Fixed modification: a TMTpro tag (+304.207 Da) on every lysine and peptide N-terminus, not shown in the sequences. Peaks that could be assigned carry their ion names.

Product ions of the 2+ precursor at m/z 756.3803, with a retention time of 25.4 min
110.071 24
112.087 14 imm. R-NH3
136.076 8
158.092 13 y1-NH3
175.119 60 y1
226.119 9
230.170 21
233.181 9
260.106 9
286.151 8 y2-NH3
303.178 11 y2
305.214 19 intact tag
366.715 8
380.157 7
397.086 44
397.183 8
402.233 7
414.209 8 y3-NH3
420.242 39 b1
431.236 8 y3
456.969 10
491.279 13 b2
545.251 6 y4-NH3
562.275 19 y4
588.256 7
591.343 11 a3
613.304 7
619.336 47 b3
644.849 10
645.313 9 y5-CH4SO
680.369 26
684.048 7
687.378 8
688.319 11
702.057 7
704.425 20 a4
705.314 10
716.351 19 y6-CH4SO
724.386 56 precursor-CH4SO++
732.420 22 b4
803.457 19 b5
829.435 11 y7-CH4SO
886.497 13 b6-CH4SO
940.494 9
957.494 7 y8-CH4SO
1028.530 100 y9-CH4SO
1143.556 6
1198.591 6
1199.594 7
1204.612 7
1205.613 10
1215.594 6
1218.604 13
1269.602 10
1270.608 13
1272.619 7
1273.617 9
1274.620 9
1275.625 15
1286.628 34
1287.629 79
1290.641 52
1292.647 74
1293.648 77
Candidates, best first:
  DAQIAM(+15.99)MQQR: high, 99%
PTMs: oxidation on M6
Calculated monoisotopic mass: 1510.7557 Da
Error: -6.4 ppm
Bond coverage: 9 of 9
Source protein: Nuclear mitotic apparatus protein 1 (NUMA1, Q14980)
Location: 248-257
Species: Homo sapiens
Observed mass: 1510.746 Da

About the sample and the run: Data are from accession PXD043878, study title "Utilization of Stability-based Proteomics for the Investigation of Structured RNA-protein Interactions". In terms of species, the sample is from Homo sapiens. The sample: strain: LNCaP; material: nuclear lysate. Peptides were produced with trypsin as the protease. Setup: Orbitrap Exploris 480, HCD.